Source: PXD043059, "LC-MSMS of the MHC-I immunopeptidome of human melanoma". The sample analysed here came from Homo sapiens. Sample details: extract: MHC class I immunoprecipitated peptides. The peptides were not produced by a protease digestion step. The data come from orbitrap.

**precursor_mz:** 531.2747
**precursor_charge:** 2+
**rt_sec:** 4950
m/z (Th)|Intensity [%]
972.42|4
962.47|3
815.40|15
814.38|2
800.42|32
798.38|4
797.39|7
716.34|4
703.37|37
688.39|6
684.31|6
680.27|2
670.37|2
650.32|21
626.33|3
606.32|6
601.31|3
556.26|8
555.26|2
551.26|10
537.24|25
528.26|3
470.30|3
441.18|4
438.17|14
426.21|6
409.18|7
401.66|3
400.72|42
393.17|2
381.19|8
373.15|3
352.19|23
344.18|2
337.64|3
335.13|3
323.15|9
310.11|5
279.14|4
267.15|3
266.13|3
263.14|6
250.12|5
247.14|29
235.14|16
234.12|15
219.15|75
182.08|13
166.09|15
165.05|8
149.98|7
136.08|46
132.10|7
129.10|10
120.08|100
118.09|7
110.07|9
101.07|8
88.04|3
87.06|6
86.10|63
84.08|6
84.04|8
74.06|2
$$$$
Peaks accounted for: y(1) 166.09; y(5) 601.31; y(6) 716.34; y(7) 815.40; y(8) 962.47; b(2) 247.14; y(7)-18 797.39; y(7)-17 798.38; a(2) 219.15; DGH internal 310.11; GHQ internal 323.15; VDGH internal 409.18; DGHQ internal 438.17; immonium Q-17 84.04; immonium L/I 86.10; immonium D 88.04; immonium Q 101.07; immonium H 110.07; immonium F 120.08
Assignment: VFVDGHQLF, probability 0.99
Modified residues: none; Error: +0.6 ppm; Bonds covered: 5 of 8; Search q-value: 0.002; Protein: Galectin-related protein (LGALSL, Q3ZCW2); Protein positions: 137-145; Protein's organism: Homo sapiens; Stretches of unproven order: G5-L8